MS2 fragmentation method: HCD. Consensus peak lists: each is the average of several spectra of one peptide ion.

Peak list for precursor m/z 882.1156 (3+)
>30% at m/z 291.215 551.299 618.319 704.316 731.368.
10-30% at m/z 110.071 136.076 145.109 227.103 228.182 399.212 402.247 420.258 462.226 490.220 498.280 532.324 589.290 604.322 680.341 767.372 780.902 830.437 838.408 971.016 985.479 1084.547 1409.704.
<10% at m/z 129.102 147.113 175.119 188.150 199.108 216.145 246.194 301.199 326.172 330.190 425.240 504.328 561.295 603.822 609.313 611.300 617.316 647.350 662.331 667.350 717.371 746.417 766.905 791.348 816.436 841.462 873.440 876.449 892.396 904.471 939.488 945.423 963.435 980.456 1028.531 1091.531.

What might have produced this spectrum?
[+144.1021]-ANC[+57.0215]VDSTAK[+144.1021]PEVVFASEMEK[+144.1021] (99%)

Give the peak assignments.
618.319 = b9^2, 291.215 = y1, 704.316 = b5, 551.299 = y3, 731.368 = b11^2, 145.109 = cleaved tag, 780.902 = b12^2, 985.479 = y7, 767.372 = y5, 838.408 = y6, 830.437 = b13^2, 490.220 = b3, 420.258 = y2, 1409.704 = y11, 532.324 = STAK[+144.1021] internal, 589.290 = b4, 1084.547 = y8, 971.016 = y15^2, 402.247 = y2-H2O, 462.226 = a3, 680.341 = y4, 227.103 = PE internal, 876.449 = precursor-NH3^3, 326.172 = PEV internal, 330.190 = b2, 841.462 = y12^2, 216.145 = b1, 561.295 = a4, 188.150 = a1, 1028.531 = y16^2, 963.435 = b8, 791.348 = b6, 945.423 = b8-H2O, 199.108 = PE-CO internal, 939.488 = b15^2, 425.240 = PEVV internal, 662.331 = y4-H2O, 609.313 = b9-H2O^2, 892.396 = b7

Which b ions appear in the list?
b1, b2, b3, b4, b5, b6, b7, b8, b9, b11, b12, b13 and b15.